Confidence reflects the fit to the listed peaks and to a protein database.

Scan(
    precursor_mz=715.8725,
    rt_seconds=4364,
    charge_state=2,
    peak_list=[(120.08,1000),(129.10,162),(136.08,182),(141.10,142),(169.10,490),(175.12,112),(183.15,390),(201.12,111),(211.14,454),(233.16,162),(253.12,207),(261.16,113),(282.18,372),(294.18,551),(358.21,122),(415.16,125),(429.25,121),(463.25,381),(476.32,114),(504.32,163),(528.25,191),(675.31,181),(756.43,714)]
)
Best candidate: MDPALFPPVPLFS [highly likely, 90%]
Modifications: none
Chemical formula: C70H103N13O17S
Monoisotopic mass: 1429.7316 Da
From protein: Mannosyl-oligosaccharide glucosidase (Mogs, Q80UM7)
Identified fragments: F immonium (120.08) | internal-PA-CO (141.10) | internal-PA (169.10) | internal-PL-CO (183.15) | internal-PL (211.14) | internal-LF-CO (233.16) | y2 (253.12) | internal-LF (261.16) | internal-PAL (282.18) | internal-PPV (294.18) | internal-LFP (358.21) | b4 (415.16) | internal-PALF (429.25) | y4 (463.25) | internal-PPVPL (504.32) | b5 (528.25) | b6 (675.31) | y7 (756.43)

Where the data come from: The sample material stems from Mus musculus. Sample details: material: kidney mitochondrial membranes; genotype: wild type; health: healthy; time: age 4-5 weeks. Digestion of the proteins employed trypsin. Run on Q Exactive HF, fragmented with HCD.